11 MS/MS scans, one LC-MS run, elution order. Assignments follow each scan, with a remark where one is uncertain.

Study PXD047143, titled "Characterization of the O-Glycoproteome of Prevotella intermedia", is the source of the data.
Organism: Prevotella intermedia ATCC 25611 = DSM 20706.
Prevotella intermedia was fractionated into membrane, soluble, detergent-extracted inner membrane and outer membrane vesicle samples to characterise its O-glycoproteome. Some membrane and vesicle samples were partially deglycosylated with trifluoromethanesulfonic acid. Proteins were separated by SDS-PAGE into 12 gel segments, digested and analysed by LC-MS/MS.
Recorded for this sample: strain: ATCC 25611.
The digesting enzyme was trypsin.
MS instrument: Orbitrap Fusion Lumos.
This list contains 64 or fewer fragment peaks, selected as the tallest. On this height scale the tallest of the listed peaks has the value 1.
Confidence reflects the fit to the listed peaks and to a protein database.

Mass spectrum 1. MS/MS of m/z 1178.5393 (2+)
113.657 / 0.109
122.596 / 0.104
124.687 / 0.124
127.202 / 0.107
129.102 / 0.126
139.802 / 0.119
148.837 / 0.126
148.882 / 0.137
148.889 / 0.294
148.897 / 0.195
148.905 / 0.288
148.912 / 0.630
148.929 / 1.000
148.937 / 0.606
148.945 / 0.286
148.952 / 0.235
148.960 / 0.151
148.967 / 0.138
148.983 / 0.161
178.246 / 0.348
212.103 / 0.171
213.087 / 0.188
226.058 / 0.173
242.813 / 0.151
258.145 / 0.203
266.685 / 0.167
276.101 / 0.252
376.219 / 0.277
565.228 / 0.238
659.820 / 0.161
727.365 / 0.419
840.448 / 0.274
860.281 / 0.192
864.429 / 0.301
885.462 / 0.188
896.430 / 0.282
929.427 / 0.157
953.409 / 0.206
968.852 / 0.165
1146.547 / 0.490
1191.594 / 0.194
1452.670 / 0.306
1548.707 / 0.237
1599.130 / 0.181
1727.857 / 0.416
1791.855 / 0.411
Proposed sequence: TSM[Oxidation]QTPEINM[Oxidation]HDVLSTYTQK (90%)
PTMs: oxidation on M3 and oxidation on M10; Calculated monoisotopic mass: 2355.0723 Da
Fragment matches:
mz,ion
1146.547,parent-CH4SO++
727.365,y6+
1727.857,y15-CH4SO+
1791.855,y15+
1452.670,y12+
864.429,y15-CH4SO++
896.430,y15++
376.219,y3+
840.448,y7+
565.228,b5+
258.145,y2-NH3+
1191.594,y10+
129.102,y1-H2O+

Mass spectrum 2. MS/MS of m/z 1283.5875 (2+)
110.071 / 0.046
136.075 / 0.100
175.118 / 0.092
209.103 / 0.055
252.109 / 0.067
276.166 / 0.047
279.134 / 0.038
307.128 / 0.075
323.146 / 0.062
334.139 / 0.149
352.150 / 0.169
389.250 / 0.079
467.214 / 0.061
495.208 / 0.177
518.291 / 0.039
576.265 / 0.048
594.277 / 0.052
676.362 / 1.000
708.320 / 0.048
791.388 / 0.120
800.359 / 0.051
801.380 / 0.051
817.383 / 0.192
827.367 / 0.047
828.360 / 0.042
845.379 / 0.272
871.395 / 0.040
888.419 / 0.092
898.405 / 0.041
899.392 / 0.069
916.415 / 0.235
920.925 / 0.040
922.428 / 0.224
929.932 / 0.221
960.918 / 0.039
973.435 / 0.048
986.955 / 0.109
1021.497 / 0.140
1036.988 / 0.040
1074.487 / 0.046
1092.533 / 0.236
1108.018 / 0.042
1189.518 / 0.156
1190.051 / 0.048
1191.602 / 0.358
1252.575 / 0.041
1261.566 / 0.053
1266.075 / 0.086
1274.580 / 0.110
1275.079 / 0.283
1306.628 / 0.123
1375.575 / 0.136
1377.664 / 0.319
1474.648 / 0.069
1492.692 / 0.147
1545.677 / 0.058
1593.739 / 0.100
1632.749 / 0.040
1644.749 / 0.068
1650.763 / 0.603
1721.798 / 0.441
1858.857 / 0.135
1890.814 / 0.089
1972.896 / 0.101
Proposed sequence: ASYEVNH[Oxidation]AGTDADVVVMDGTELTR (90%)
PTMs: oxidation on H7; Calculated monoisotopic mass: 2565.1653 Da
Fragment matches:
mz,ion
676.362,y6+
1275.079,parent-NH3++
922.428,y8+
1021.497,y9+
791.388,y7+
1274.580,parent-H2O++
136.075,imm(Y)
175.118,y1+
1890.814,b18+
389.250,y3+
1644.749,b16+
1545.677,b15+
276.166,y2+
110.071,imm(H)
518.291,y4+

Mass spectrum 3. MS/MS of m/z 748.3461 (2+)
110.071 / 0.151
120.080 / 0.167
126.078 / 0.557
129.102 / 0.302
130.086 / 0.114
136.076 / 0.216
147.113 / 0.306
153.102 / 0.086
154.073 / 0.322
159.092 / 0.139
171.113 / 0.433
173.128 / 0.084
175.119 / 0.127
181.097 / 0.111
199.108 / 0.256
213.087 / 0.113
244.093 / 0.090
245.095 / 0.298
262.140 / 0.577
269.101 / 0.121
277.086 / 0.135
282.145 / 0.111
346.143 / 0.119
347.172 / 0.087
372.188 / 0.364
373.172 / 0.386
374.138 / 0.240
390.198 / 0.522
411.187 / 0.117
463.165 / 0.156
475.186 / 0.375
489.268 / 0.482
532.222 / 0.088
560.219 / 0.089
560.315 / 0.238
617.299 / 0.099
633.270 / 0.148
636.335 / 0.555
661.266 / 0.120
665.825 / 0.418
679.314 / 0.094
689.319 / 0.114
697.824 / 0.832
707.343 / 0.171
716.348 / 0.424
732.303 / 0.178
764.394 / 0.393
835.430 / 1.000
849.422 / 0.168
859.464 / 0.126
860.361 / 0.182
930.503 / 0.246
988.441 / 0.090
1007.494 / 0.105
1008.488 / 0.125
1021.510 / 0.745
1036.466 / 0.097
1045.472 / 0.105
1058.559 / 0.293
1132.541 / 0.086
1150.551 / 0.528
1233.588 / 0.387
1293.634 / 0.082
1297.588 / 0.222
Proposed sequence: TPM[Oxidation]EWAQFVQDK (99%)
PTMs: oxidation on M3; Calculated monoisotopic mass: 1494.6813 Da
Fragment matches:
mz,ion
835.430,y7+
697.824,y11++
1021.510,y8+
262.140,y2+
636.335,y5+
1150.551,y9+
390.198,y3+
489.268,y4+
171.113,a2+
716.348,parent-CH4SO++
665.825,y11-CH4SO++
764.394,y6+
1233.588,y10-CH4SO+
373.172,y3-NH3+
475.186,b4+
372.188,y3-H2O+
147.113,y1+
129.102,y1-H2O+
245.095,internal PM[Oxidation]
199.108,b2+
374.138,internal PM[Oxidation]E
1297.588,y10+
860.361,b7+
732.303,b6+
120.080,imm(F)
463.165,internal M[Oxidation]EW
633.270,a5+
159.092,imm(W)
277.086,internal M[Oxidation]E
661.266,b5+
346.143,b3+
411.187,b4-CH4SO+
130.086,y1-NH3+
282.145,b3-CH4SO+
181.097,b2-H2O+
244.093,internal QD
560.219,internal PM[Oxidation]EW
347.172,internal AQF
1132.541,y9-H2O+

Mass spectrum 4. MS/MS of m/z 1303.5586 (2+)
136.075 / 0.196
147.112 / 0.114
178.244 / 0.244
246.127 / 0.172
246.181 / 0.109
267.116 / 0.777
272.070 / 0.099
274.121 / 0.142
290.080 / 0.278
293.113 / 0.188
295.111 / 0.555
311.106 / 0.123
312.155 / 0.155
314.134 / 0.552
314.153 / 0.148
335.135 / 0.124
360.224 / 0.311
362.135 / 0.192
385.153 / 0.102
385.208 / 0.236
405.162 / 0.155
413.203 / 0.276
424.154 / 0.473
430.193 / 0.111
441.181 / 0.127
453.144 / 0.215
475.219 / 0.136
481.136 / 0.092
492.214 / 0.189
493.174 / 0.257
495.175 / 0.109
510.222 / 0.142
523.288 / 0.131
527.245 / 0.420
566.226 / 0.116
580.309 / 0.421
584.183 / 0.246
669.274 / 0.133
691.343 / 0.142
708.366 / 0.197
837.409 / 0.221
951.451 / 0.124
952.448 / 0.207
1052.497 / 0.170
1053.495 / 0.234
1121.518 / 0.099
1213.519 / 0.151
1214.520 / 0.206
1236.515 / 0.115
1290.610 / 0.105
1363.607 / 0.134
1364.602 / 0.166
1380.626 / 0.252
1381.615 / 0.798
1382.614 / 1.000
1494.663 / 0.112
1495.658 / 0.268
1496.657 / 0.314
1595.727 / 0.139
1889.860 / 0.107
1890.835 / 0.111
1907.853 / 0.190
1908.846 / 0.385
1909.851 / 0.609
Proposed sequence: MYEC[Carbamidomethyl]LPTDVNPTC[Carbamidomethyl]TNEQGYSVK (90%)
PTMs: carbamidomethylation on C4 and carbamidomethylation on C13; Calculated monoisotopic mass: 2605.1135 Da
Fragment matches:
mz,ion
267.116,a2+
1909.851,y17+
295.111,b2+
314.134,internal PTD
424.154,b3+
527.245,internal PTDVN
413.203,internal PTDV
584.183,b4+
453.144,internal YEC[Carbamidomethyl]
136.075,imm(Y)
566.226,internal YEC[Carbamidomethyl]L
147.112,y1+
430.193,internal TDVN
246.181,y2+

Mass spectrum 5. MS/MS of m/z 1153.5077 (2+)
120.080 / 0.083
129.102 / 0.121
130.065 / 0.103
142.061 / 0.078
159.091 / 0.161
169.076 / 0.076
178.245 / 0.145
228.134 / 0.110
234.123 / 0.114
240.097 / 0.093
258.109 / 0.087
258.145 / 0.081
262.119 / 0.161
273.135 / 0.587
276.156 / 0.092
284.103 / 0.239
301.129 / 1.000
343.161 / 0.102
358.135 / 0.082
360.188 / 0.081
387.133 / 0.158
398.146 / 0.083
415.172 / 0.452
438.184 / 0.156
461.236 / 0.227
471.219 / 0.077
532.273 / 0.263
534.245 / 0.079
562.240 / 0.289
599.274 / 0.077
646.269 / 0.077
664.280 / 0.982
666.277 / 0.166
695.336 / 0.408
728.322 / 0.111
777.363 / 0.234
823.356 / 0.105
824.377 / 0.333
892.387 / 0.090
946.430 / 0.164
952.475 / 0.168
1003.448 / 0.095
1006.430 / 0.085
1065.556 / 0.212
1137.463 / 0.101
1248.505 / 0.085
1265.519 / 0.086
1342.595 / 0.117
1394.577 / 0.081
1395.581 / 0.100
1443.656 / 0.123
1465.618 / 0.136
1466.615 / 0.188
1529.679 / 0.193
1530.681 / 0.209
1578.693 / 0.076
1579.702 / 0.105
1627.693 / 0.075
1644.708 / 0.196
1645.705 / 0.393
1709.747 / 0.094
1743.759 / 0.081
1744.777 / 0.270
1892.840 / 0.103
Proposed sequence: INDQQEIAEQMNDLPEC[Carbamidomethyl]MK (99%)
PTMs: carbamidomethylation on C17; Calculated monoisotopic mass: 2305.0025 Da
Fragment matches:
mz,ion
664.280,y5+
824.377,b7-NH3+
777.363,y6+
1466.615,y12+ isotope
387.133,internal PEC[Carbamidomethyl]
438.184,y3+
1465.618,y12+
129.102,y1-H2O+
728.322,b6+
228.134,b2+
1579.702,y13+ isotope
343.161,b3+
1137.463,y9+
1395.581,y11+ isotope
892.387,y7+
1265.519,y10+
1006.430,y8+
1248.505,y10-NH3+
358.135,internal NDQ
1394.577,y11+
471.219,b4+
599.274,b5+
646.269,y5-H2O+
1578.693,y13+

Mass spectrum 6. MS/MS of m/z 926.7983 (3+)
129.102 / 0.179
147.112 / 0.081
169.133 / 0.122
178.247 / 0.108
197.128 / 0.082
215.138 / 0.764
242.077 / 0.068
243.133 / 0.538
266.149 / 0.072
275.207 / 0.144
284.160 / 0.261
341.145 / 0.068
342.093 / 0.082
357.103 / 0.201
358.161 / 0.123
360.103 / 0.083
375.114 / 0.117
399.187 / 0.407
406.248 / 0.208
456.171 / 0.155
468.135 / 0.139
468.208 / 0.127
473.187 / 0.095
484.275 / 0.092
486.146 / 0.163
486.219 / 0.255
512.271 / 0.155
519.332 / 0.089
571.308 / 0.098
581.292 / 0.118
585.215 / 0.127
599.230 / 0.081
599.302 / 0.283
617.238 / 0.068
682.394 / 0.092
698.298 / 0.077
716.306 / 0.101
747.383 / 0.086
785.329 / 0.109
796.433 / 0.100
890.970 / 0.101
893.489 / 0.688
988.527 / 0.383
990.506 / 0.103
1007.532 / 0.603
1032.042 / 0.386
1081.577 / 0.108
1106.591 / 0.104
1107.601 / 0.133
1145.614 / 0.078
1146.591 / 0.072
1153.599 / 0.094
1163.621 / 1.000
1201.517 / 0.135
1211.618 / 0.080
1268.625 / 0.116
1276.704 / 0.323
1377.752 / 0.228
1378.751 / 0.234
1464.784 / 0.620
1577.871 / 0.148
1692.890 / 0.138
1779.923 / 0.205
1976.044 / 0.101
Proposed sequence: IEDDGSVSPVSDISTLGVNPNYLMKK (99%)
PTMs: none; Calculated monoisotopic mass: 2777.3793 Da
Fragment matches:
mz,ion
1163.621,y10+
215.138,a2+
893.489,y7+
1464.784,y13+
1007.532,y8+
243.133,b2+
399.187,internal PVSD
1032.042,y19++
988.527,y18++
1276.704,y11+
599.302,internal PVSDIS
284.160,internal VSP
1378.751,y12+ isotope
1377.752,y12+
406.248,y3+
1779.923,y16+
129.102,y1-H2O+
512.271,internal PVSDI
1577.871,y14+
275.207,y2+
1692.890,y15+
1201.517,b12+
1107.601,y9+ isotope
358.161,b3+
169.133,internal PV-CO
375.114,internal DDGS
1268.625,y24++
785.329,b8-H2O+
1081.577,y20++
1106.591,y9+
990.506,y8-NH3+
1976.044,y18+
716.306,b7+
796.433,y6+
473.187,b4+
1153.599,y22++
682.394,y5+
519.332,y4+
747.383,internal PNYLMK
360.103,internal EDD
197.128,internal PV
342.093,internal EDD-H2O
147.112,y1+
599.230,b6-H2O+
698.298,b7-H2O+
266.149,internal VSP-H2O
1146.591,y10-NH3+
617.238,b6+

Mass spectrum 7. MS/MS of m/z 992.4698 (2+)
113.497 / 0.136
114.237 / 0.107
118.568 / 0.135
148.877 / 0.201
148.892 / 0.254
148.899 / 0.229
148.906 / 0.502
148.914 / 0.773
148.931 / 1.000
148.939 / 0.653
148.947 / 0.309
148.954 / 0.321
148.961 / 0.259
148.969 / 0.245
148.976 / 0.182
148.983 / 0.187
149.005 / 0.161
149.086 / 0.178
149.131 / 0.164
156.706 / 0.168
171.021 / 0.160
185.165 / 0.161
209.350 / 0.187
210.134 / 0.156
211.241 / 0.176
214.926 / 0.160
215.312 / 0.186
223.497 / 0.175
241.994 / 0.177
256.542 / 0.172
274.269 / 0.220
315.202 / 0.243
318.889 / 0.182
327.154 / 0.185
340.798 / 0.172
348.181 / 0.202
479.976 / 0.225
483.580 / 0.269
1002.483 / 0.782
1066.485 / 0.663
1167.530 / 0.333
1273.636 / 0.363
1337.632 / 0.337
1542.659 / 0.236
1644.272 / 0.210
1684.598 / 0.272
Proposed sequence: VIDTSMGLTPLAGMM[Oxidation]MGSR (20%); else VIDTSMGLTPLAGM[Oxidation]MMGSR (20%); else VIDTSMGLTPLAGMMM[Oxidation]GSR (20%); else none of these (40%)
Fragment matches, taking the likeliest candidate:
mz,ion
1002.483,y10-CH4SO+
1066.485,y10+
1273.636,y13-CH4SO+
1337.632,y13+
1167.530,y11+
185.165,a2+

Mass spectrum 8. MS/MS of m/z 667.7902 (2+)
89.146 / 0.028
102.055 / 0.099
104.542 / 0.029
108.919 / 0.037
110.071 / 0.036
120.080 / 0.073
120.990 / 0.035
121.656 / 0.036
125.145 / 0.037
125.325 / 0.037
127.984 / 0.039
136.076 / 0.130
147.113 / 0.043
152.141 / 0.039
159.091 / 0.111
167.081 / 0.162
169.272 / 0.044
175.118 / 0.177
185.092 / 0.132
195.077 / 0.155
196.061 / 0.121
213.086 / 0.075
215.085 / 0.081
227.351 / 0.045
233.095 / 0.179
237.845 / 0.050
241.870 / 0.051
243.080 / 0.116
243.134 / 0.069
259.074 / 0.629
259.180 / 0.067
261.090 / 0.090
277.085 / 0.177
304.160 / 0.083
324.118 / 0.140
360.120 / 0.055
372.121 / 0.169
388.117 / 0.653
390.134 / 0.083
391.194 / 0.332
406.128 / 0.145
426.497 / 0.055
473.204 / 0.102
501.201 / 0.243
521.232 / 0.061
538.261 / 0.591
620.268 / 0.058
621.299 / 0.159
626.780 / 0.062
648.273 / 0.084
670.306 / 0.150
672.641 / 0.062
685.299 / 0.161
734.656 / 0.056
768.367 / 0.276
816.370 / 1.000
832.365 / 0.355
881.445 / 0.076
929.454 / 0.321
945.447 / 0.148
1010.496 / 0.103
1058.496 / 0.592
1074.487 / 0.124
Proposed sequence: EM[Oxidation]ELFMFSER (98%)
PTMs: oxidation on M2; Calculated monoisotopic mass: 1333.5683 Da
Fragment matches:
mz,ion
816.370,y6+
388.117,b3-H2O+
259.074,b2-H2O+
1058.496,y8+
538.261,y4+
391.194,y3+
929.454,y7+
501.201,b4-H2O+
175.118,y1+
277.085,b2+
406.128,b3+
102.055,a1+
648.273,b5-H2O+
304.160,y2+
213.086,b2-CH4SO+
120.080,imm(F)
243.134,internal EL
521.232,y4-NH3+

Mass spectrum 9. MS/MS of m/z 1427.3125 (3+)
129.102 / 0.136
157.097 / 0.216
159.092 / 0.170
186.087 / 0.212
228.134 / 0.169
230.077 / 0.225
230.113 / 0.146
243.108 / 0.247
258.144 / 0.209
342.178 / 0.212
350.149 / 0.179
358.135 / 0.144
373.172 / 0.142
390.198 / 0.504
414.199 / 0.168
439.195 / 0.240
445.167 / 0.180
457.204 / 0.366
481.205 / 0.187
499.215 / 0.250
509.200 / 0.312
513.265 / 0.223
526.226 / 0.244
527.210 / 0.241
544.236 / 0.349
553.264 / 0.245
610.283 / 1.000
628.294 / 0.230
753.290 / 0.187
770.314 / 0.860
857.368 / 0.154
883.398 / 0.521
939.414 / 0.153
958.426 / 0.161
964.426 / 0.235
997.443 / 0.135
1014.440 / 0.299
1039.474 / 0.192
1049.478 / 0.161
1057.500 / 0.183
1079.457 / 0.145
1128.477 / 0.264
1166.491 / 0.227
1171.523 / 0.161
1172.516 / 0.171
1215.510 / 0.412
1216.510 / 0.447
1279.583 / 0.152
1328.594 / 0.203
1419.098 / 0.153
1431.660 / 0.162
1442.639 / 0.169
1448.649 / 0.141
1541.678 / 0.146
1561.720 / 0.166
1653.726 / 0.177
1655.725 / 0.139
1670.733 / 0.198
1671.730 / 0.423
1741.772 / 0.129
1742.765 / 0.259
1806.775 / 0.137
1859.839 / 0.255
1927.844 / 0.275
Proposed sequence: VGANDSPTSQVDNDNKYWIAQGQAMFNLSNMLC[Carbamidomethyl]GYNEK (90%)
PTMs: carbamidomethylation on C33; Calculated monoisotopic mass: 4278.9045 Da
Fragment matches:
mz,ion
610.283,y5+
770.314,y6+
883.398,y7+
390.198,y3+
1216.510,y10+ isotope
1215.510,y10+
457.204,b5+
544.236,b6+
1014.440,y8+
1128.477,y9+
1859.839,y32-H2O++
499.215,y8-NH3++
243.108,internal GAN
553.264,y4+
526.226,b6-H2O+
527.210,b6-NH3+
439.195,b5-H2O+
628.294,internal PTSQVD
230.077,internal ND
513.265,internal PTSQV
157.097,b2+
186.087,internal AN
342.178,b4+
258.144,y2-H2O+
1328.594,y11+
1039.474,b11-NH3+
753.290,y6-NH3+
350.149,internal YW
1653.726,y28-NH3++
159.092,imm(W)
1442.639,y12+
228.134,b3+
414.199,internal PTSQ
1431.660,y24-H2O++
1171.523,b12+
939.414,b10-H2O+
358.135,internal GAND
373.172,y3-NH3+
129.102,a2+

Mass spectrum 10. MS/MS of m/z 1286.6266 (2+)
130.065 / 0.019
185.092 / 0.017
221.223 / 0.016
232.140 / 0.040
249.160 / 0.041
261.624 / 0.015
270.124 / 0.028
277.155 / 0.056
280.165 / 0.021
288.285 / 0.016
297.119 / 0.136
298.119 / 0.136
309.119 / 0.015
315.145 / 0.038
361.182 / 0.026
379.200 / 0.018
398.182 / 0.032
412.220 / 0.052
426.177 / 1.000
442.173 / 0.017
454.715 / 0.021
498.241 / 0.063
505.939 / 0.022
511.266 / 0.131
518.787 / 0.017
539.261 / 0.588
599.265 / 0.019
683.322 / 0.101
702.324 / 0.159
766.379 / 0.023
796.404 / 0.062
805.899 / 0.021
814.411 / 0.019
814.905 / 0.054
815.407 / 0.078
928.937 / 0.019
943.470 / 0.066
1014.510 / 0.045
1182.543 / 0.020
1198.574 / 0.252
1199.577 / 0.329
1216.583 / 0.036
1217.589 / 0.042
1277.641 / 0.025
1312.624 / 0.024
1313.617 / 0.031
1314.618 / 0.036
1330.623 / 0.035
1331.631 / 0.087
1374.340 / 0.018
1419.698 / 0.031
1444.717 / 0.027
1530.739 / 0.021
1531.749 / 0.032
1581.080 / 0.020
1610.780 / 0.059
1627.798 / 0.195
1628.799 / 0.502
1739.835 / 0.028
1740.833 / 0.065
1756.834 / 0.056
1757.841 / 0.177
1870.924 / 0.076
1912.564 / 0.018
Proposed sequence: QWQIYIEPSINWAFLGQHEGR (90%)
PTMs: none; Calculated monoisotopic mass: 2571.2659 Da
Fragment matches:
mz,ion
426.177,b3-NH3+
539.261,b4-NH3+
1199.577,b20++
702.324,b5-NH3+
298.119,b2-NH3+
683.322,y6+
815.407,b6-NH3+
943.470,y8+
1740.833,y15+
498.241,y4+
796.404,y7+
277.155,internal IY
412.220,internal PSIN
1014.510,y9+
249.160,internal IY-CO
232.140,y2+
315.145,b2+
1314.618,y11+
361.182,y3+
1277.641,parent-H2O++
185.092,internal PS

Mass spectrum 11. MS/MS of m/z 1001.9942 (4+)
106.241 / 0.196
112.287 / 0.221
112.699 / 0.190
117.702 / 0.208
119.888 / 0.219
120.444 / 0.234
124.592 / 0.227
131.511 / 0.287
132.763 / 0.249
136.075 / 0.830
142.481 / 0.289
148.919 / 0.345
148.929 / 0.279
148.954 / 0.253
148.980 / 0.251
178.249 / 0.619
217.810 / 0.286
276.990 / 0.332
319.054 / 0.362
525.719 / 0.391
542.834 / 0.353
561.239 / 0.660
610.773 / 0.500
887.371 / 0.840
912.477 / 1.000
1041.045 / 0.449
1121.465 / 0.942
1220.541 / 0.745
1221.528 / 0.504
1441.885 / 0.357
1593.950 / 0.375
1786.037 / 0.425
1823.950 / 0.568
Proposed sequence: GMHDDFAIYAVLYEVTEQVPHLDGTNSLTSDNIVLK (60%); else none of these (40%)
Fragment matches:
mz,ion
912.477,y17++
1121.465,b10+
887.371,b8+
136.075,imm(Y)
1220.541,b11+
561.239,b10++
1823.950,y17+
610.773,b11++
525.719,b9++